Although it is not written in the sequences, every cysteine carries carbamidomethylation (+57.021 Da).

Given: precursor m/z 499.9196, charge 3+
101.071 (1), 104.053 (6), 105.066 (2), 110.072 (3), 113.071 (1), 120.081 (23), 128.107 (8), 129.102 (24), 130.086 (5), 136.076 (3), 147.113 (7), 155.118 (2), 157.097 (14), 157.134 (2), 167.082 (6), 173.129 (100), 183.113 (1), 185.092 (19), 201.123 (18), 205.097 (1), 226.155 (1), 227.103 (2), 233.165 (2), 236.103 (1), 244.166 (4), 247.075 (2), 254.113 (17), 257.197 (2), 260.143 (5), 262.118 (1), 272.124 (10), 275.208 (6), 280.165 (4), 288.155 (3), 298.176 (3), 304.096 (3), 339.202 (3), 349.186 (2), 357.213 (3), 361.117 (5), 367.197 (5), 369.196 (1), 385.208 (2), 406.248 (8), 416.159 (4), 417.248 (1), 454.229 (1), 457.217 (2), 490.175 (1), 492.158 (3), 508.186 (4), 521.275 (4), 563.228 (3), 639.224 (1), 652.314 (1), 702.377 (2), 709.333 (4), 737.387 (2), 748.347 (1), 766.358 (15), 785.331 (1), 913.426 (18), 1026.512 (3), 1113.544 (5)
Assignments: 147.113 y1 +K, 275.208 y2 +K, 406.248 y3 +M, 521.275 y4 +D, 652.314 y5 +M, 709.333 y6 +G, 766.358 y7 +G, 913.426 y8 +F, 457.217 y8^2, 1026.512 y9 +I, 1113.544 y10 +S, 201.123 b2 +SI, 288.155 b3 +S, 385.208 b4 +P, 129.102 y1-H2O, 130.086 y1-NH3, 257.197 y2-H2O, 748.347 y7-H2O, 183.113 b2-H2O, 367.197 b4-H2O, 454.229 b5-H2O, 173.129 a2, 357.213 a4, 157.097 internal-SP-CO, 167.082 internal-SP-H2O, 185.092 internal-SP, 205.097 internal-FG, 247.075 internal-MD, 254.113 internal-SPS-H2O, 260.143 internal-MK, 262.118 internal-FGG, 272.124 internal-SPS, 280.165 internal-ISP-H2O, 298.176 internal-ISP, 304.096 internal-GMD, 361.117 internal-GGMD, 104.053 imm(M), 120.081 imm(F)
Proposed peptides:
1) SISPSIFGGMDMKK (99%)
Monoisotopic mass: 1496.7367 Da
Explained intensity: 86%
Bond coverage: 12 of 13
Protein match: DNA replication licensing factor MCM5 (Mcm5, P49718)
Residues: 338-351
Organism: Mus musculus
Observed mass: 1496.737 Da
Order not shown by the fragments: S1-I2

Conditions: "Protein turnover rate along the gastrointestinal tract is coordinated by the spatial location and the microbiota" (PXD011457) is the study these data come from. Sample: Mus musculus. The study measures protein turnover and expression of intestinal epithelial cell proteins in mice by in vivo stable isotope labelling over time. Five intestinal segments are compared, and germ-free mice are compared with conventionally raised mice. Sample details: fraction: SAX fraction pH 11. Digestion protease: trypsin. Method used for fragmentation: HCD.